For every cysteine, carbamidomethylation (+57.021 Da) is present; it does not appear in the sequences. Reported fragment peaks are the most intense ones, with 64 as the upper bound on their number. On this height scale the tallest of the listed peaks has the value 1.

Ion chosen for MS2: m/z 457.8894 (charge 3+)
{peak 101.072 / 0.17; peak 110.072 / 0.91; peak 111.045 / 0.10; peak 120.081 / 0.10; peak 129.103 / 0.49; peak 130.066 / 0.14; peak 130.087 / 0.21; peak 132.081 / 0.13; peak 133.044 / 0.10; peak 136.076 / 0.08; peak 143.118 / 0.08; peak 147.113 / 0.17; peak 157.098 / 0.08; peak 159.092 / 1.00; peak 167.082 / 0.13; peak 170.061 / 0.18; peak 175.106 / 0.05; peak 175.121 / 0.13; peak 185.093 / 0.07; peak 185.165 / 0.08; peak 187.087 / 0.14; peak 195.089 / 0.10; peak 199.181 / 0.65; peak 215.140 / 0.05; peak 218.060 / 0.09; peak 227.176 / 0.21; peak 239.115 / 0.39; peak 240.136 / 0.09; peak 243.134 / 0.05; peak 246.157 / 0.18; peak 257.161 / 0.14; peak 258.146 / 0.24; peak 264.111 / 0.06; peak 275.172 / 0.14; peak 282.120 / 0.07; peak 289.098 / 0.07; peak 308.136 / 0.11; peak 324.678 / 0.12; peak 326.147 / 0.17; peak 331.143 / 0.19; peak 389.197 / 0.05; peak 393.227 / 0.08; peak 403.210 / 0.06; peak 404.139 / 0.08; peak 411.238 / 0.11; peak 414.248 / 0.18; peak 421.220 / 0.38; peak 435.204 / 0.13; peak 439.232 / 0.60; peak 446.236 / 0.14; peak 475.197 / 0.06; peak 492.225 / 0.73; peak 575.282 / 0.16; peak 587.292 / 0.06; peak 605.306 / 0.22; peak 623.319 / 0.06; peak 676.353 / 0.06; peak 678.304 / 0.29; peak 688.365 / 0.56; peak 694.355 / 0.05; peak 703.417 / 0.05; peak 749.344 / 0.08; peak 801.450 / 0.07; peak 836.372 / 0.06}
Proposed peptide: HTSLPSAWGCQK, almost certain
Mods: only the fixed ones; Theoretical neutral mass: 1370.6401 Da; Intensity explained: 65%; Backbone bonds with an ion: 10 of 11; Organism: Kuenenia stuttgartiensis; Neutral mass: 1370.646 Da; Stretches of unproven order: H1-T2
Peak annotations: imm. Q (101.072), imm. H (110.072), y1-H2O (129.103), y1-NH3 (130.087), imm. C(cam) (133.044), y1 (147.113), internal PS-CO (157.098), imm. W (159.092), internal PS-H2O (167.082), internal PS (185.093), internal GC (218.060), b2 (239.115), y2-H2O (257.161), y2-NH3 (258.146), y2 (275.172), internal CQ (289.098), b3-H2O (308.136), b3 (326.147), y5-NH3^2 (331.143), internal WGC (404.139), a4 (411.238), b4-H2O (421.220), y3 (435.204), b4 (439.232), y4-NH3 (475.197), y4 (492.225), b6-H2O (605.306), b6 (623.319), y5 (678.304), b7 (694.355), y6 (749.344), y7 (836.372)

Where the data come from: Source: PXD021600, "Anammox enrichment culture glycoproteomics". Species in the dataset: Candidatus Kuenenia stuttgartensis and Candidatus Brocadia sapporoensis. Experimental condition: material: enrichment culture biomass. Digestion was done with trypsin. The peptide ions were fragmented by HCD; the mass spectrometer was Q Exactive.